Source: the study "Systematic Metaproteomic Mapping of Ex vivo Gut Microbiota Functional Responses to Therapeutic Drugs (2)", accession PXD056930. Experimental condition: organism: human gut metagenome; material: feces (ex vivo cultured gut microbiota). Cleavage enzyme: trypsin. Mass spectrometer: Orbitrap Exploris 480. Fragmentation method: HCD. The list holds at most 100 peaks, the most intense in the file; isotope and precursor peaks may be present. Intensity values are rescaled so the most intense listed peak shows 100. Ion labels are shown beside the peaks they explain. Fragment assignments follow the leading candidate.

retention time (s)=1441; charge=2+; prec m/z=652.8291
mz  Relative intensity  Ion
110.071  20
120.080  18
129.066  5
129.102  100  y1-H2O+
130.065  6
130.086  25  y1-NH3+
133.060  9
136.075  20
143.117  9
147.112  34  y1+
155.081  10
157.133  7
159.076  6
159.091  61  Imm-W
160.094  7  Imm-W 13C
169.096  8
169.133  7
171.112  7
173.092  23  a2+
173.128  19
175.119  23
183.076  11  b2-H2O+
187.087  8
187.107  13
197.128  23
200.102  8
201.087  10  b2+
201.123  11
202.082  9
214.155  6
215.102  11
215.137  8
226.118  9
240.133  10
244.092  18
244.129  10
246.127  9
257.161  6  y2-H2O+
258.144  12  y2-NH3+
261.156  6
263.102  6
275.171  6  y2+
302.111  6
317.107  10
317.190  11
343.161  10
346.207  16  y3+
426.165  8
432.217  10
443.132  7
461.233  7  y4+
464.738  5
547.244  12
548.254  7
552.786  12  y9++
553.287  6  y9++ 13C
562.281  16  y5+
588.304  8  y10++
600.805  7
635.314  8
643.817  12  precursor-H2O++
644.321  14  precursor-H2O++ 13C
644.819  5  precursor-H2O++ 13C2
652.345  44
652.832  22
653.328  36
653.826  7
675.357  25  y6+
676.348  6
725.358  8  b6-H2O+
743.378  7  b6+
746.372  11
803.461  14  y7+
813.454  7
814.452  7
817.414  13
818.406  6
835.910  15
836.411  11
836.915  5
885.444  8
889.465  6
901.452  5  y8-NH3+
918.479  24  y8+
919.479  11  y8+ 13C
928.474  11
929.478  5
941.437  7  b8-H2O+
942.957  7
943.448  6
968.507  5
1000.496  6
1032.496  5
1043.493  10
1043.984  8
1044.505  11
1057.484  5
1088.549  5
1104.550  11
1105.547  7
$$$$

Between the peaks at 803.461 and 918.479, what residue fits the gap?
For a gap of 115.018, the match is aspartate (D), with residue mass 115.027.

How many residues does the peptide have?
11 residues long.

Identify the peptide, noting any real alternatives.
EAWDKLTDAQK
Confidence in the match: near certain, 99%
Probably co-isolated: VDQLSNDVNAM(+15.99)RSDVQAAKDDAAR, 4+, precursor 652.06. Ions: 175.119 is y1+ | 215.102 is b2+ | 317.190 is y3+ | 343.161 is b3+ | 432.217 is y4+ | 547.244 is y5+ | 746.372 is y7+ | 817.414 is y8+